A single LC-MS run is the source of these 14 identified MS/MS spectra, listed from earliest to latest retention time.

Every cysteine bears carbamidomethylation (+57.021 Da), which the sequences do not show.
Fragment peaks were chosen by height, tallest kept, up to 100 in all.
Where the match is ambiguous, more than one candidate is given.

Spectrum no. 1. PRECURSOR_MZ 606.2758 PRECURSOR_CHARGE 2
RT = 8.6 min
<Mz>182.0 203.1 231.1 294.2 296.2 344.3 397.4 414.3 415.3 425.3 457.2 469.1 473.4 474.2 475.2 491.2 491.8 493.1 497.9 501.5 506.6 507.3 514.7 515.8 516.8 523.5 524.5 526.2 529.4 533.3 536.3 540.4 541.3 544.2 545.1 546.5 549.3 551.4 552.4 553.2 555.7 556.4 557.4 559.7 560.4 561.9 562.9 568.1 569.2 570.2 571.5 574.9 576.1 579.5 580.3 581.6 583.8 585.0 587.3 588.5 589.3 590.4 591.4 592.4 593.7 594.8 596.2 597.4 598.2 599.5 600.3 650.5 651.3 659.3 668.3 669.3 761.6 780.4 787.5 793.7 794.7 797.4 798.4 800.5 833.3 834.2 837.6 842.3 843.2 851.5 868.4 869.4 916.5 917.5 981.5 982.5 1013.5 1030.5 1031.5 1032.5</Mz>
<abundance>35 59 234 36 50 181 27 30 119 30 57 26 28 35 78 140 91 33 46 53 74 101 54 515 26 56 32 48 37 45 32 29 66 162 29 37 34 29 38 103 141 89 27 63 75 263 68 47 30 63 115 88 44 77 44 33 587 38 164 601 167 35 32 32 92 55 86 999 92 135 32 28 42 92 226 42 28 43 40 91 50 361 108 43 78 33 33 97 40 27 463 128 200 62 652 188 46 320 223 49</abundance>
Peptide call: TELAEDKENY, 99%
What each peak is: y1+ = 182.0 | a2+ = 203.1 | b2+ = 231.1 | y2+ = 296.2 | b3+ = 344.3 | b4+ = 415.3 | y3+ = 425.3 | y8++ = 491.2 | b9++ = 515.8 | b5-H2O+ = 526.2 | y4-NH3+ = 536.3 | b5+ = 544.2 | b5+ iso1 = 545.1 | y4+ = 553.2 | y9++ = 555.7 | parent-H2O++ = 597.4 | y5-NH3+ = 651.3 | b6+ = 659.3 | y5+ = 668.3 | y5+ iso1 = 669.3 | y6-NH3+ = 780.4 | b7+ = 787.5 | y6+ = 797.4 | y6+ iso1 = 798.4 | y7+ = 868.4 | y7+ iso1 = 869.4 | b8+ = 916.5 | b8+ iso1 = 917.5 | y8+ = 981.5 | y8+ iso1 = 982.5 | b9-NH3+ = 1013.5 | b9+ = 1030.5 | b9+ iso1 = 1031.5

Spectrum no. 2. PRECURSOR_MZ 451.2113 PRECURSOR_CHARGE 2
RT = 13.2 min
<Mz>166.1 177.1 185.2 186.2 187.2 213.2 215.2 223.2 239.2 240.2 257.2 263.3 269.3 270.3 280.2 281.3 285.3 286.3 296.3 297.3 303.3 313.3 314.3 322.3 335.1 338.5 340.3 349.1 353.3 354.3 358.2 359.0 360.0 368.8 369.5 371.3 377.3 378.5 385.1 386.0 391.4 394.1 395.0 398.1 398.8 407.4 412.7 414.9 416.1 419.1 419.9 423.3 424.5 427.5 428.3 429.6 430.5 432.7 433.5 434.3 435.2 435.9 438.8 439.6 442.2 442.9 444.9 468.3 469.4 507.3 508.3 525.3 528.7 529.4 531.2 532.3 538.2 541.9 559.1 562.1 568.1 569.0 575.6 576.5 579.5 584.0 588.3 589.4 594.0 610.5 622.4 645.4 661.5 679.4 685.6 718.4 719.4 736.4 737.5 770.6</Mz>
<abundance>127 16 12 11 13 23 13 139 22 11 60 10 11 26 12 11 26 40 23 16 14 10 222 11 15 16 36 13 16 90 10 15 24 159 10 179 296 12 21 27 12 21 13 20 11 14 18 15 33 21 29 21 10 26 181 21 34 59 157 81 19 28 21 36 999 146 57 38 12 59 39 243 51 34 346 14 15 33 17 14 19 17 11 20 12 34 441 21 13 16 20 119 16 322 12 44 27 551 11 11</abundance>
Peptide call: QGAGGPGPGGF, 99%
What each peak is: y1+ = 166.1 | y2+ = 223.2 | b3-H2O+ = 239.2 | b3+ = 257.2 | b4+ = 314.3 | b5+ = 371.3 | y4+ = 377.3 | y4+ iso1 = 378.5 | parent-H2O++ = 442.2 | b6+ = 468.3 | b6+ iso1 = 469.4 | b7-H2O+ = 507.3 | b7+ = 525.3 | y6+ = 531.2 | y6+ iso1 = 532.3 | y7+ = 588.3 | y7+ iso1 = 589.4 | y8+ = 645.4 | b9+ = 679.4 | b10-H2O+ = 718.4 | b10+ = 736.4 | b10+ iso1 = 737.5

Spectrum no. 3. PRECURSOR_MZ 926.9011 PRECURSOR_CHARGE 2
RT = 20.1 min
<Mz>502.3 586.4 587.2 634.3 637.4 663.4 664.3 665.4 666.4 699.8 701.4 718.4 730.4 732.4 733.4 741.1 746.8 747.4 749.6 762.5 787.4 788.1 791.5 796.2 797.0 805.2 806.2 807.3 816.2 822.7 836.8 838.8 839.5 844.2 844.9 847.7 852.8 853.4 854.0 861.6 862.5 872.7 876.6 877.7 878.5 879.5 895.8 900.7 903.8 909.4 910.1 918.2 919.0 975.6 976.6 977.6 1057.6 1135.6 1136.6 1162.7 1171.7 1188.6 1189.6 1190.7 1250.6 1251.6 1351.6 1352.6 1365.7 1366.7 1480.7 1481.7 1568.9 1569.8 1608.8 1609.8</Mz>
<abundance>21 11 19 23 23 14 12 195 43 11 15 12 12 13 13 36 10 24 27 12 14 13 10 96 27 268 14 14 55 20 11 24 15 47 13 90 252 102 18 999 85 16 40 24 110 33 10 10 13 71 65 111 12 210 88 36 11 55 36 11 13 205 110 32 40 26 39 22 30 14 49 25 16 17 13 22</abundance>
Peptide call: RQGCYPNVCDDDQLL, 99%
What each peak is: b4+ = 502.3 | a5+ = 637.4 | b5+ = 665.4 | b5+ iso1 = 666.4 | y6+ = 718.4 | b13++ = 805.2 | b14++ = 861.6 | b7+ = 876.6 | b7+ iso1 = 877.7 | y7+ = 878.5 | y7+ iso1 = 879.5 | parent-H2O++ = 918.2 | b8+ = 975.6 | b8+ iso1 = 976.6 | b9+ = 1135.6 | b9+ iso1 = 1136.6 | y10+ = 1188.6 | y10+ iso1 = 1189.6 | b10+ = 1250.6 | b10+ iso1 = 1251.6 | y11+ = 1351.6 | y11+ iso1 = 1352.6 | b11+ = 1365.7 | b11+ iso1 = 1366.7 | b12+ = 1480.7 | b12+ iso1 = 1481.7

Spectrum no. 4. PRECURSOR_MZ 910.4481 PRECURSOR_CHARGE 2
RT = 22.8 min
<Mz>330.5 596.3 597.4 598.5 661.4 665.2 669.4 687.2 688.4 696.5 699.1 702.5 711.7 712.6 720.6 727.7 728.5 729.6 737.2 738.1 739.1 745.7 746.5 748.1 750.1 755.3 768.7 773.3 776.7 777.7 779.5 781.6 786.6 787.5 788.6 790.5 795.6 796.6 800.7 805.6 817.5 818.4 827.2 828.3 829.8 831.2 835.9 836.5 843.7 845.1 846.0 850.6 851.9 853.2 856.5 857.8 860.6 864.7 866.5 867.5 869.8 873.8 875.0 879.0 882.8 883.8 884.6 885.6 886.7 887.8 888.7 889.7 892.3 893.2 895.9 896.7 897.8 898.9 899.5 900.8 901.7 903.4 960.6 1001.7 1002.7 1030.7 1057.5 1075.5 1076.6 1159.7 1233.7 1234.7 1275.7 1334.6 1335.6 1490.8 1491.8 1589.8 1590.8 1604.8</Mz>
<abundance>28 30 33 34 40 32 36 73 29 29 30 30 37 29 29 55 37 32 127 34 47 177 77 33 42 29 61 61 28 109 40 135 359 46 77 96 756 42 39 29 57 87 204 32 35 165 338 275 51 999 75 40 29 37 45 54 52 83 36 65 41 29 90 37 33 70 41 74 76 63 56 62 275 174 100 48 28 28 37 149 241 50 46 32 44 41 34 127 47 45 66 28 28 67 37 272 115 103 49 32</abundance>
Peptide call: SKSQDDEIGDGTTGVVVL, 99%
What each peak is: y3+ = 330.5 | b6+ = 661.4 | y8+ = 745.7 | b7-NH3+ = 773.3 | b16-H2O++ = 786.6 | b7+ = 790.5 | b16++ = 795.6 | b17++ = 845.1 | y9+ = 860.6 | b8-H2O+ = 885.6 | parent-H2O++ = 901.7 | b8+ = 903.4 | b9+ = 960.6 | y11+ = 1030.7 | b10-H2O+ = 1057.5 | b10+ = 1075.5 | b10+ iso1 = 1076.6 | y12+ = 1159.7 | b12+ = 1233.7 | b12+ iso1 = 1234.7 | b13+ = 1334.6 | b13+ iso1 = 1335.6 | b15+ = 1490.8 | b15+ iso1 = 1491.8 | b16+ = 1589.8 | b16+ iso1 = 1590.8 | y16+ = 1604.8

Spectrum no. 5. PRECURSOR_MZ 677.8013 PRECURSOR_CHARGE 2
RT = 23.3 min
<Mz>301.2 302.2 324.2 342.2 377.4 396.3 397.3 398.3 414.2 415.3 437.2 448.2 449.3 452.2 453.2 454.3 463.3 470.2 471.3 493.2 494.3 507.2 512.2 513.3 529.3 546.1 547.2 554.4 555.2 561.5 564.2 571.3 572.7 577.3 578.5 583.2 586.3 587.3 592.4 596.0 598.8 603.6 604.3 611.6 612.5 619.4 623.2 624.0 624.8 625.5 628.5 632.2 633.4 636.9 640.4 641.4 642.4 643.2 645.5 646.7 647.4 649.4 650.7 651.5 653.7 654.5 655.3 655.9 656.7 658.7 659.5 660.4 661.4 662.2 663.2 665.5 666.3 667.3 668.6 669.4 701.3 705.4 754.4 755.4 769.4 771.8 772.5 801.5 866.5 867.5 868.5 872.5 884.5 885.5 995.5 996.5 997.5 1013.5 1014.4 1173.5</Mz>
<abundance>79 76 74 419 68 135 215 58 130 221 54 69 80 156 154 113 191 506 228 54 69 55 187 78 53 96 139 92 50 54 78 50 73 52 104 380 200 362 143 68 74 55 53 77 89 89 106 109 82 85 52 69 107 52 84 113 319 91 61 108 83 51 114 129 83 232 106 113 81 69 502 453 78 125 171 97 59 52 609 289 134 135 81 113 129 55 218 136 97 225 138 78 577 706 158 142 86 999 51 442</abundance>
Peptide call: SVGNIDDALQCY, 99%
What each peak is: y2-H2O+ = 324.2 | y2+ = 342.2 | y3-H2O+ = 452.2 | y3+ = 470.2 | b5+ = 471.3 | y4+ = 583.2 | b6+ = 586.3 | parent-H2O++ = 668.6 | b7+ = 701.3 | b8-H2O+ = 754.4 | b8-NH3+ = 755.4 | y6+ = 769.4 | b8+ = 772.5 | b9-H2O+ = 867.5 | y7+ = 884.5 | b9+ = 885.5 | b10-H2O+ = 995.5 | y8+ = 997.5 | b10+ = 1013.5 | b10+ iso1 = 1014.4 | b11+ = 1173.5

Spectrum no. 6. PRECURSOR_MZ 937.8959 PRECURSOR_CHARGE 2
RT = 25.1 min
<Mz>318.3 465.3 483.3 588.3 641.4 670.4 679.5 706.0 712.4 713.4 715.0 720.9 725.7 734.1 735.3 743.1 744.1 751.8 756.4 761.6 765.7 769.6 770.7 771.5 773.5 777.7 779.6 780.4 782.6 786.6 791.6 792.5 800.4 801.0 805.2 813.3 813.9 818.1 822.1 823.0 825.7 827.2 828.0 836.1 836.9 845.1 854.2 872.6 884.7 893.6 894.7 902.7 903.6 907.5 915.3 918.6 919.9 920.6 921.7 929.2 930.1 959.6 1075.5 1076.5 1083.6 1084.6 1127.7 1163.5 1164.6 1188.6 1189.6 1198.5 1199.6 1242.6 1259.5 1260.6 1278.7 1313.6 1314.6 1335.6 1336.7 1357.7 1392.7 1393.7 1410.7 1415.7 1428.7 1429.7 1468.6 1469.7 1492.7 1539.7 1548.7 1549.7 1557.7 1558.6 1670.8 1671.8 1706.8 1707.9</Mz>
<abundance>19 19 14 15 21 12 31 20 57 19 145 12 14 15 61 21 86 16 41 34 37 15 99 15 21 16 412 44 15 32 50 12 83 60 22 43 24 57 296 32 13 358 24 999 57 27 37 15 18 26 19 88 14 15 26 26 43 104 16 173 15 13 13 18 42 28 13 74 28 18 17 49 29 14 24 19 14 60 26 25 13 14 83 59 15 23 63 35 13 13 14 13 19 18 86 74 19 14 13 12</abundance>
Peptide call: APGTGVGGDSHFDDDELW, 99%
What each peak is: y2+ = 318.3 | b9+ = 712.4 | b9+ iso1 = 713.4 | b15++ = 715.0 | b16-H2O++ = 770.7 | b16++ = 779.6 | b17-H2O++ = 827.2 | b17++ = 836.1 | y16++ = 854.2 | y17++ = 902.7 | b11-H2O+ = 918.6 | parent-H2O++ = 929.2 | y8+ = 1076.5 | b12+ = 1083.6 | b12+ iso1 = 1084.6 | y9+ = 1163.5 | y9+ iso1 = 1164.6 | b13+ = 1198.5 | b13+ iso1 = 1199.6 | b14+ = 1313.6 | b14+ iso1 = 1314.6 | y11+ = 1335.6 | y11+ iso1 = 1336.7 | y12+ = 1392.7 | y12+ iso1 = 1393.7 | b15+ = 1428.7 | b15+ iso1 = 1429.7 | b16+ = 1557.7 | b16+ iso1 = 1558.6

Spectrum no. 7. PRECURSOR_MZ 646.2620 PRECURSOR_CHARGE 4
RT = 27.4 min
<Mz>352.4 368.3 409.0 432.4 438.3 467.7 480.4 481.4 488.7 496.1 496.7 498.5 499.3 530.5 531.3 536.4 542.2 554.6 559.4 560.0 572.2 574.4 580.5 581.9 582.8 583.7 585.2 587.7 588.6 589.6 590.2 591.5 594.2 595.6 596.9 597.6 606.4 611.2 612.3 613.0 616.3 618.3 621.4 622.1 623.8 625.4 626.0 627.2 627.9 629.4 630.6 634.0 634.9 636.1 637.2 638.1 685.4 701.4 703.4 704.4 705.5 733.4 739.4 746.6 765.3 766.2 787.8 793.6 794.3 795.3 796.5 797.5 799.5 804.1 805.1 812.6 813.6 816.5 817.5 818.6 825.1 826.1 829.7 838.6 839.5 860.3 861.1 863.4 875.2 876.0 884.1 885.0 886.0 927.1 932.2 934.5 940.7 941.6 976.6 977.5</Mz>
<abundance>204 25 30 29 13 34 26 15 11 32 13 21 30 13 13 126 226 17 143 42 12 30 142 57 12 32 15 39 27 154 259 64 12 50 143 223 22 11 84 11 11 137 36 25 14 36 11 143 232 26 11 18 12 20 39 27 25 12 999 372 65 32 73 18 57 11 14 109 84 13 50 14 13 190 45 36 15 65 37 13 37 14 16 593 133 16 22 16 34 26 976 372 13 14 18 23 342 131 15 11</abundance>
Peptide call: CECREGAAGPKCDDCLPTHYW, 99%
What each peak is: y5++ = 352.4 | b15+++ = 589.6 | y5+ = 703.4 | y5+ iso1 = 704.4 | b20+++ = 793.6 | y12++ = 796.5 | b14++ = 804.1 | y13++ = 825.1 | b15++ = 884.1 | b16++ = 940.7

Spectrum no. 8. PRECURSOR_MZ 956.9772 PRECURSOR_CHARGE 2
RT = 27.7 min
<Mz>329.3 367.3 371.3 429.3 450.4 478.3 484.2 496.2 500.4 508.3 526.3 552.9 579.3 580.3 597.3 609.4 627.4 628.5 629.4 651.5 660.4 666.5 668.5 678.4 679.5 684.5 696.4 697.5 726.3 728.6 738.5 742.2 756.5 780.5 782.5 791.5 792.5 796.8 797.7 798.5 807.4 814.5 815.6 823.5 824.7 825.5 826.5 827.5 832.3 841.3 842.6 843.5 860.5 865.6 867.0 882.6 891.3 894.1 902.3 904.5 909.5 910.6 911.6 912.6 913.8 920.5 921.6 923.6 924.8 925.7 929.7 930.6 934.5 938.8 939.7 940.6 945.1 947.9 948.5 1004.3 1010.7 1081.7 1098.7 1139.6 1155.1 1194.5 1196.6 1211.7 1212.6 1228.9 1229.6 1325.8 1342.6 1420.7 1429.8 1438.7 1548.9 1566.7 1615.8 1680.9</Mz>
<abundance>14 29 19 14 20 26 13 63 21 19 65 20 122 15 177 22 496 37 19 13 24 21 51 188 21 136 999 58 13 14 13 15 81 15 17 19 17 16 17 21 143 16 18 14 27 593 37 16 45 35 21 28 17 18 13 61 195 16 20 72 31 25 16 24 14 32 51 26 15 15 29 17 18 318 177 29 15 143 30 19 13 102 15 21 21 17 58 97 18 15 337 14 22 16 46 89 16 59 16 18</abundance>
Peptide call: LPSGESLPQTADEIQNTL, 98%
What each peak is: b7-H2O+ = 666.5 | b7+ = 684.5 | y7+ = 832.3 | b9-H2O+ = 891.3 | b9+ = 909.5 | parent-H2O++ = 947.9 | b11+ = 1081.7 | b12+ = 1196.6 | y11-H2O+ = 1211.7 | y11+ = 1229.6 | y12+ = 1342.6 | y13+ = 1429.8 | b14+ = 1438.7 | b15+ = 1566.7

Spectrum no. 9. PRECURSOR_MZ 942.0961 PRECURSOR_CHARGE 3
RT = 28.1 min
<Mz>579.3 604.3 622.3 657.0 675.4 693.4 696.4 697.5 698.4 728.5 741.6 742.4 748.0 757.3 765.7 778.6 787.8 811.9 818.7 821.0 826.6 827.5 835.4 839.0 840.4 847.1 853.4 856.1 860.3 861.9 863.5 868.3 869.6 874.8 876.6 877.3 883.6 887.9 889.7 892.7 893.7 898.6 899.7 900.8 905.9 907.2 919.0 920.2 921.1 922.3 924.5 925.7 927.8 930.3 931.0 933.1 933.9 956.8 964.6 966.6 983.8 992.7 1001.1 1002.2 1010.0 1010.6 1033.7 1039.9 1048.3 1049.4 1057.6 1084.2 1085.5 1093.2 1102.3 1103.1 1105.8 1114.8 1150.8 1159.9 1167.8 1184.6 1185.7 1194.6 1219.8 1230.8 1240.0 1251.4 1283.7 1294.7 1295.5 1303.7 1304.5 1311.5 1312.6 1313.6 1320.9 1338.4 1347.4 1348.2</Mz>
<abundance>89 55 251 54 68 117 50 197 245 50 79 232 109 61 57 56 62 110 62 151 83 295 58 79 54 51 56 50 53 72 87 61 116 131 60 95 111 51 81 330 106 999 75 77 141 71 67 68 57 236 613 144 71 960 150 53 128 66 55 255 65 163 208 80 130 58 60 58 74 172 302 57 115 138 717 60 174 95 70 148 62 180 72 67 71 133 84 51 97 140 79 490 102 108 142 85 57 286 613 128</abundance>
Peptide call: GQGSGPIMLDEVQCTGTEASLADCKSL, 99%
What each peak is: b7-H2O+ = 579.3 | y5-H2O+ = 604.3 | y5+ = 622.3 | y6+ = 693.4 | y15++ = 821.0 | b18++ = 931.0 | b19++ = 966.6 | y18++ = 992.7 | b20-H2O++ = 1001.1 | b20++ = 1010.0 | y19++ = 1049.4 | b21-H2O++ = 1057.6 | b11+ = 1085.5 | b22++ = 1102.3 | y20++ = 1114.8 | b23++ = 1159.9 | b12+ = 1184.6 | b12+ iso1 = 1185.7 | y11+ = 1194.6 | b24-H2O++ = 1230.8 | y12+ = 1251.4 | b25++ = 1303.7 | b13+ = 1312.6 | b13+ iso1 = 1313.6 | b26++ = 1347.4

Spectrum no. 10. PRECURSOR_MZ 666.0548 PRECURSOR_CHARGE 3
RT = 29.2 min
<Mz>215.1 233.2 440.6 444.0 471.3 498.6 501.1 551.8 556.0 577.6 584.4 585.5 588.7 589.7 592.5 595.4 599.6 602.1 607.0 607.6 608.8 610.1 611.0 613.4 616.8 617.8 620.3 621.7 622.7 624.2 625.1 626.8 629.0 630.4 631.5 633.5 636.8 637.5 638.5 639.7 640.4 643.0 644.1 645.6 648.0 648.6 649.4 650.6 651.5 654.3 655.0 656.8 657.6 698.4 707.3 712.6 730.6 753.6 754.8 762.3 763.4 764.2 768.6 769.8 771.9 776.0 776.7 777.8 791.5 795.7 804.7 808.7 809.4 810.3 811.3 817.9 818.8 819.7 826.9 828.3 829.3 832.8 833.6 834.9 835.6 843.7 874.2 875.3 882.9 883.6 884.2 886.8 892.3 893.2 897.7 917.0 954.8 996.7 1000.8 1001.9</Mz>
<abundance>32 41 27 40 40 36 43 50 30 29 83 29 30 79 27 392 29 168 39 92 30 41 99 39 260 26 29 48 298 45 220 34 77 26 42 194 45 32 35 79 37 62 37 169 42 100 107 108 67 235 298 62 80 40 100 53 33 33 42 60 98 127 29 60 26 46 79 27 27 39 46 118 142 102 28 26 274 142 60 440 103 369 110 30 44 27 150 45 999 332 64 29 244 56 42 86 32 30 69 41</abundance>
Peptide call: VNKEIQNAVNGVKQIKTL, 99%
What each peak is: y2+ = 233.2 | b4+ = 471.3 | b5+ or b11++ = 584.4 | y16+++ = 595.4 | b17+++ = 622.7 | y13++ = 707.3 | y14++ = 763.4 | b7-NH3+ or b15-H2O++ = 809.4 | b15++ or y15-H2O++ = 818.8 | y15++ = 828.3 | b16++ = 882.9 | y16++ = 892.3 | b9+ = 996.7

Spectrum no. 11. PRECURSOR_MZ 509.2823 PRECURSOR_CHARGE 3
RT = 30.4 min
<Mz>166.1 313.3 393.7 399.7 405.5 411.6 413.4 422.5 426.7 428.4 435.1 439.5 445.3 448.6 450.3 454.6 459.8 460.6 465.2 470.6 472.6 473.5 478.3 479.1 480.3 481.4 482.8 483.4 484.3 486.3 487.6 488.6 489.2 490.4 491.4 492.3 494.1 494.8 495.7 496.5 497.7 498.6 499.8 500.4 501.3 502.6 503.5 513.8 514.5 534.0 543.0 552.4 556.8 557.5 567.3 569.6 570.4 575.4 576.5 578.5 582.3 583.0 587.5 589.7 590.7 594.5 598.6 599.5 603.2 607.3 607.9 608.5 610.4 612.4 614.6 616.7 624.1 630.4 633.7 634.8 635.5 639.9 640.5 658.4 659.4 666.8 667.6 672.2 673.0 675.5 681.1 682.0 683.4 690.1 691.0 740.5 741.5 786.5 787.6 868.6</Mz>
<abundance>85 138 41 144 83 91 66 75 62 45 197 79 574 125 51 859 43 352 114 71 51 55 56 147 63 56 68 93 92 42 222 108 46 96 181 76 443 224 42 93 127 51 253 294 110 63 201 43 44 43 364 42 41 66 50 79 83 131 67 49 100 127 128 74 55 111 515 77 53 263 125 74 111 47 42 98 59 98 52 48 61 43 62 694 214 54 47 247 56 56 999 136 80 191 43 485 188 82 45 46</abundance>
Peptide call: TRLESAKGLKEFF, 99%
What each peak is: y1+ = 166.1 | y2+ = 313.3 | y7++ = 435.1 | b12+++ = 454.6 | b9++ = 479.1 | b4-NH3+ = 483.4 | b4+ = 500.4 | b4+ iso1 = 501.3 | parent-H2O+++ = 503.5 | b10++ = 543.0 | y4+ = 570.4 | b5+ = 587.5 | b11-H2O++ = 598.6 | b11++ = 607.3 | b6+ = 658.4 | b6+ iso1 = 659.4 | b12-H2O++ = 672.2 | b12++ = 681.1 | y5+ = 683.4 | y6+ = 740.5 | y6+ iso1 = 741.5 | b7+ = 786.5 | b7+ iso1 = 787.6 | y7+ = 868.6

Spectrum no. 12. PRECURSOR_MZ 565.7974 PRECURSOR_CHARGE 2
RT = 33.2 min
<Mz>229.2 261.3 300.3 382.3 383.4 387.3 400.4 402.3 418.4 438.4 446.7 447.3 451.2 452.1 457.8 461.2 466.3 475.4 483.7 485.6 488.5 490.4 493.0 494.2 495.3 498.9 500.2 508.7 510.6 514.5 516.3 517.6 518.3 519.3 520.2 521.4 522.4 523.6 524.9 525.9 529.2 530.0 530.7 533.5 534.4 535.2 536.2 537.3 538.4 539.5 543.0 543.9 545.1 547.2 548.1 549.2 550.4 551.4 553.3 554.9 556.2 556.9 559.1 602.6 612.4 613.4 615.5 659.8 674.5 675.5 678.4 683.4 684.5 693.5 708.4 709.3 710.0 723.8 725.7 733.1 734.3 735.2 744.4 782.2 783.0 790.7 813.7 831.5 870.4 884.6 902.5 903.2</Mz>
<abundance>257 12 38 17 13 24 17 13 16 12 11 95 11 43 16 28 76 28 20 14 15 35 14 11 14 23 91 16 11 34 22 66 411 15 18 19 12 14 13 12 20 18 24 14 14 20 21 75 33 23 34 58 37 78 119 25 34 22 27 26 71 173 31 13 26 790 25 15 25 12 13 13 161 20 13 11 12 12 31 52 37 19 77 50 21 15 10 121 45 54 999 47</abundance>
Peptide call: IFWAPESAPL, 99%
What each peak is: y2+ = 229.2 | y3+ = 300.3 | y4+ = 387.3 | b3+ = 447.3 | a4+ = 490.4 | b4-H2O+ = 500.2 | y5+ = 516.3 | b4+ = 518.3 | b4+ iso1 = 519.3 | parent-H2O++ = 556.9 | y6+ = 613.4 | b5+ = 615.5 | y7+ = 684.5 | b6+ = 744.4 | b7+ = 831.5 | y8+ = 870.4 | b8-H2O+ = 884.6 | b8+ = 902.5

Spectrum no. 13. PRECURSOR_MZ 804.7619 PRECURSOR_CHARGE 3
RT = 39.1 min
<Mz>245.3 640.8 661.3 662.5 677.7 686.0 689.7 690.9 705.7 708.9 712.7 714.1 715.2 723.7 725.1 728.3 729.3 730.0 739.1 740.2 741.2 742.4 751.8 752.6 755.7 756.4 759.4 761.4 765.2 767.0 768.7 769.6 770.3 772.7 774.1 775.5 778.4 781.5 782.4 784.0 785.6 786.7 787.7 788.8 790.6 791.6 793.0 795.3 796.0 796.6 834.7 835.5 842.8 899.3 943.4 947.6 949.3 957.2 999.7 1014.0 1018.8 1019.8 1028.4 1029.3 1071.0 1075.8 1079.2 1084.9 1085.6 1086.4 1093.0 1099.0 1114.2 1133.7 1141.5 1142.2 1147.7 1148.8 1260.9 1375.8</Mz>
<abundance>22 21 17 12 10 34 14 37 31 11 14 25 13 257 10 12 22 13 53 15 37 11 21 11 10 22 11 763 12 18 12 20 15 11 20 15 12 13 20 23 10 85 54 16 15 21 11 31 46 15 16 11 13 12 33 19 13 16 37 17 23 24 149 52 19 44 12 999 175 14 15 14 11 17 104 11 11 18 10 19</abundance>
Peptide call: IAAPSGSAADKVVIEACDELGIIL, 98%
What each peak is: y2+ = 245.3 | b14++ = 640.8 | b15++ = 705.7 | b16++ = 741.2 | y14++ = 786.7 | b20++ = 999.7 | b21++ = 1028.4 | b22++ = 1084.9

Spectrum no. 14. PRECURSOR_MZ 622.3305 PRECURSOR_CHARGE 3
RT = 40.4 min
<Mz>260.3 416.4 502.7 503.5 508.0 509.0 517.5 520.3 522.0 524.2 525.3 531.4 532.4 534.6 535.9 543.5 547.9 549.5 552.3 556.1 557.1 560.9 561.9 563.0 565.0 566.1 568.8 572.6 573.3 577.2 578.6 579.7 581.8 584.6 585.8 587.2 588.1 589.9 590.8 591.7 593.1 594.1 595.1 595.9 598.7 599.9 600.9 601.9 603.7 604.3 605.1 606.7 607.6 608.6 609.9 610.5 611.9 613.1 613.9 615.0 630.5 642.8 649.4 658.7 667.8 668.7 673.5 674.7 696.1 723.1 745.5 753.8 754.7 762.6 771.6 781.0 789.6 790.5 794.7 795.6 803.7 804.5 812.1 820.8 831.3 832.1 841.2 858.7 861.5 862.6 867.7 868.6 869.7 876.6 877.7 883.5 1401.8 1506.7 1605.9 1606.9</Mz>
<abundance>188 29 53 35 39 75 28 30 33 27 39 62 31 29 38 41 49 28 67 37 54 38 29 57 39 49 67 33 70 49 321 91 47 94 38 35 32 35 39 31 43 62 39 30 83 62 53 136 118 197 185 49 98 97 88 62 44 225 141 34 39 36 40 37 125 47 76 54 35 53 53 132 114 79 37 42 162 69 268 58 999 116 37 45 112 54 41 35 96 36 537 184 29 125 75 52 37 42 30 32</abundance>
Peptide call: GFSEVELVQM[Oxidation]VVDGVKL, 99%
What each peak is: y2+ = 260.3 | y4+ = 416.4 | b5+ = 520.3 | y5+ = 531.4 | y6+ = 630.5 | b6+ = 649.4 | b12++ = 667.8 | y12++ = 673.5 | y13++ = 723.1 | b14++ = 753.8 | b15-H2O++ = 794.7 | b15++ = 803.7 | y15++ = 831.3 | b8+ = 861.5 | b8+ iso1 = 862.6 | b16++ = 867.7 | y8+ = 876.6 | y8+ iso1 = 877.7 | b14+ = 1506.7 | b15+ = 1605.9 | b15+ iso1 = 1606.9

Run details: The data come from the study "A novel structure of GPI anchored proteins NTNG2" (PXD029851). Biological source: Homo sapiens. The study examines which ethanolamine-phosphate on the GPI glycan (on the second or third mannose) bridges the GPI-anchored protein NTNG2. HA-tagged NTNG2 expressed in Expi293F cells was released by PI-PLC, purified, and its C-terminal GPI-linked peptide was characterised by LC-MS/MS. A single run is deposited. The proteins underwent chymotrypsin digestion. Acquired on LTQ Orbitrap Velos. Fragment m/z values are accurate only to about 0.5.